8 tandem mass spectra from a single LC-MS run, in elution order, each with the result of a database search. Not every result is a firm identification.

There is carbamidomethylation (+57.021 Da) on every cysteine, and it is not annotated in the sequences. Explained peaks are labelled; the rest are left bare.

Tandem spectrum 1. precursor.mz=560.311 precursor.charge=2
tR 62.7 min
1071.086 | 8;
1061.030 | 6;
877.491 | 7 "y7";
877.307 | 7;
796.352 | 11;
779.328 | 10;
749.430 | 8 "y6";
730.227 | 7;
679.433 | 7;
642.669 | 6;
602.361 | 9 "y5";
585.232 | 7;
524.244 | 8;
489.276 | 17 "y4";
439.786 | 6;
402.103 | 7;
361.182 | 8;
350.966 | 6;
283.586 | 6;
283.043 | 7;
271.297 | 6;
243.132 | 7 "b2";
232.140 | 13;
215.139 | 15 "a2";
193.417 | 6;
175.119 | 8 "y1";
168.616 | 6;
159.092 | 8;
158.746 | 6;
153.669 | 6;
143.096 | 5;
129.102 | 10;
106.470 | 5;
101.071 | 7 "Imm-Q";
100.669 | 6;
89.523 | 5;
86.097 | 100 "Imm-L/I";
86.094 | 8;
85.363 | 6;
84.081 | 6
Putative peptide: LEQFIVNTR
Estimated probability: 0.99
Close rivals: -
Monoisotopic mass: 1118.6084 Da
Observed mass: 1118.607 Da

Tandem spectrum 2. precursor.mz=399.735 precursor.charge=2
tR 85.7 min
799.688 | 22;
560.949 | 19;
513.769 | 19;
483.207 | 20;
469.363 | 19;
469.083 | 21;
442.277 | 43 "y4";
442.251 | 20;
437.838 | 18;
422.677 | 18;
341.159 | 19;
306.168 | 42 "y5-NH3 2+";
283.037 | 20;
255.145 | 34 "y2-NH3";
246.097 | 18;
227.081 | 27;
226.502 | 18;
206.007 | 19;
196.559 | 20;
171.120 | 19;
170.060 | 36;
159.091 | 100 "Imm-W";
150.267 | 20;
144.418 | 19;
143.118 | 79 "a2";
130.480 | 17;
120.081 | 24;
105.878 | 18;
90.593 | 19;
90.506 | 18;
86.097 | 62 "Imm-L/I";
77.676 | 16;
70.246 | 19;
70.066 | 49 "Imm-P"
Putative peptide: GLWGLPR
Estimated probability: 0.60
Close rivals: -
Observed mass: 797.455 Da

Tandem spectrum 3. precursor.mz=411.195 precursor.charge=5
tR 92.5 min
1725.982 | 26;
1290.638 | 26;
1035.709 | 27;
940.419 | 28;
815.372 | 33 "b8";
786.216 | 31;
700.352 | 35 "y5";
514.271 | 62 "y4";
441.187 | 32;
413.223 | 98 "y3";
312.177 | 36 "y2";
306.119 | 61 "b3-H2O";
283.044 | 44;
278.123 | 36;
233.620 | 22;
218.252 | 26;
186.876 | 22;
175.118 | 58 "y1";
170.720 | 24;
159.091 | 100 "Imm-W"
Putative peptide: EGHYGSALHVWDWTTHR
Estimated probability: 0.90
Close rivals: -
Monoisotopic mass: 2050.9398 Da
Observed mass: 2050.939 Da

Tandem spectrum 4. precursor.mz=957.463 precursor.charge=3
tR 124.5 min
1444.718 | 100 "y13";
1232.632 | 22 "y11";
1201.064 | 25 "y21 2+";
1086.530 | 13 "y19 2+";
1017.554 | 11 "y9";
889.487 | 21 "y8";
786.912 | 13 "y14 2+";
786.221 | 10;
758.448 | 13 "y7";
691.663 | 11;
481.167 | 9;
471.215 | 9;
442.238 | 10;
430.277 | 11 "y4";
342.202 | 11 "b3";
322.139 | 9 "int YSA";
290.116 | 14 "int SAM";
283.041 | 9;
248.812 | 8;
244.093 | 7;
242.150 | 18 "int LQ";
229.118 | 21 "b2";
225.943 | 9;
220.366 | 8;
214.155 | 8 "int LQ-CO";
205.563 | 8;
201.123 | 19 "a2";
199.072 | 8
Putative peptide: IDLQNDYSAMFKPDSQQMNTLALAR
Estimated probability: 0.90
Close rivals: -
Monoisotopic mass: 2869.3739 Da
Observed mass: 2869.367 Da

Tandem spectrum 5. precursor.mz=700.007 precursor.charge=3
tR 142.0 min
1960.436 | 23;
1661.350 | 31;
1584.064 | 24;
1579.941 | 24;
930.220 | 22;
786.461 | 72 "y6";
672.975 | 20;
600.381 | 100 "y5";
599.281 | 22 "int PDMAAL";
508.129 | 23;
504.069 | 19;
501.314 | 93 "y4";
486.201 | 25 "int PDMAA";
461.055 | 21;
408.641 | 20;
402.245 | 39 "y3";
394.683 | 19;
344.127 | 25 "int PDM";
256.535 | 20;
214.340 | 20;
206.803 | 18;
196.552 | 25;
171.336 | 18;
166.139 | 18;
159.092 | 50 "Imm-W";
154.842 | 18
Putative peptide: AYPDMAALSDNYWVVINR
Estimated probability: 0.60
Close rivals: -
Observed mass: 2096.999 Da

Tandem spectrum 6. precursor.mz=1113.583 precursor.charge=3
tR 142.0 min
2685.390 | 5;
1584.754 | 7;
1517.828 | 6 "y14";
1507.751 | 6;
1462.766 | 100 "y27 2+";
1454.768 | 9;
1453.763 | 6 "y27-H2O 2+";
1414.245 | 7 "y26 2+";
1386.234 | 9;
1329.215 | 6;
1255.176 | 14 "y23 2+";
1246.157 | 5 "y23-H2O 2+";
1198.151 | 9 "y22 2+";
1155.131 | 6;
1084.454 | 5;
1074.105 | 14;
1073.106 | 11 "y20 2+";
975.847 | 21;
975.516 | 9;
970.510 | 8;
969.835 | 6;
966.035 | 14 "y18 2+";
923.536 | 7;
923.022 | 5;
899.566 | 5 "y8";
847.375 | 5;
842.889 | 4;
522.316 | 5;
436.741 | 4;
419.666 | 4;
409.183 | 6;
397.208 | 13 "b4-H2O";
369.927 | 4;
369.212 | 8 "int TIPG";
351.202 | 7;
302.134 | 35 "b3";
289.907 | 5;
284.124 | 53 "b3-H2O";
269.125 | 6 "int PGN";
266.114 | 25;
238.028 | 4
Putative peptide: EATIPGNFNSYTISGLRPGATYEGQLISILR
Estimated probability: 0.90
Close rivals: -
Monoisotopic mass: 3337.7307 Da
Observed mass: 3337.727 Da

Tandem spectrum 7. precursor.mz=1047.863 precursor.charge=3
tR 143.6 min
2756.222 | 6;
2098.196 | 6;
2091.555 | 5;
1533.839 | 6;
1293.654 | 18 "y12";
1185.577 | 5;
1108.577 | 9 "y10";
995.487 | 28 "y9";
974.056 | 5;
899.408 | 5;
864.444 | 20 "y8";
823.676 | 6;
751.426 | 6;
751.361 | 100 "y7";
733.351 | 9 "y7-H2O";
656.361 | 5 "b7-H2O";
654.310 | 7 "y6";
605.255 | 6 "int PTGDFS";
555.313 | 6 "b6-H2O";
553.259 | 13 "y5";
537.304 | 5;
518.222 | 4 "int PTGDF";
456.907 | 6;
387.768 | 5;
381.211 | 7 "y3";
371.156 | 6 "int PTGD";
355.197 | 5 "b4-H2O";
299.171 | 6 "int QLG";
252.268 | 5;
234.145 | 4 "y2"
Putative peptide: LASTTVTLTNENSFQQLGQIMIPTGDFSK
Estimated probability: 0.90
Close rivals: -
Monoisotopic mass: 3140.5700 Da
Observed mass: 3140.567 Da

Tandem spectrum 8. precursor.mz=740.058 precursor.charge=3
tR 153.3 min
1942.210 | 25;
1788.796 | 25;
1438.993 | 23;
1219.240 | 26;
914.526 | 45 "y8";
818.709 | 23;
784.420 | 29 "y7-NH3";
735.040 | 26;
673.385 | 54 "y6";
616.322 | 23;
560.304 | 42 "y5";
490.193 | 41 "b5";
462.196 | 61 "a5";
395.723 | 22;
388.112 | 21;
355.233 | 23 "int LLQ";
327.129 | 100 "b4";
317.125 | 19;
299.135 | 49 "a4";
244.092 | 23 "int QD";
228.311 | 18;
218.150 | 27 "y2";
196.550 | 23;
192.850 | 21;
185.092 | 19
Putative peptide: [Gln->pyro-Glu]-QSGAYLTTTEGVLLQLVQDAK
Estimated probability: 0.90
Close rivals: -
Monoisotopic mass: 2217.1529 Da
Observed mass: 2217.152 Da

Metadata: Derived from Sparus aurata. Sample details: material: liver; trial: overcrowding; time: 54 days. Enzymatic digestion was performed using trypsin. Measured on Q Exactive.